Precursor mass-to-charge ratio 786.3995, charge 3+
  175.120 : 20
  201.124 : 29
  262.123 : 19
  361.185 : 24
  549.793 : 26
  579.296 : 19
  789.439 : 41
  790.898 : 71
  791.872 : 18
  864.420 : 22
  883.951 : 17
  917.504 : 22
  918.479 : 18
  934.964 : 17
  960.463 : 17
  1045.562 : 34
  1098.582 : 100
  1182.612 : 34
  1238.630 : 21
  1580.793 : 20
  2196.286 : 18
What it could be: {"QTFITWPDSVHQQPLFWAR": "90%"}
Modified residues: none | Formula: C112H157N29O28 | Calculated monoisotopic mass: 2356.1753 Da | Intensity explained: 46% | Source protein: Toll-like receptor 13 (Tlr13, Q6R5N8) | Observed mass: 2356.177 Da | Stretches of unproven order: Q1-T5, P7-V10, P14-L15, F16-A18
Identified fragments: y1 = 175.120; y4 = 579.296; y6 = 789.439; y13²⁺ = 790.898; y14²⁺ = 883.951; y7 = 917.504; y8 = 1045.562; y9 = 1182.612; y13 = 1580.793

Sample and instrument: The sample under study is from Mus musculus. Digestion enzyme: trypsin. Instrument and fragmentation method: Orbitrap Exploris 480, HCD.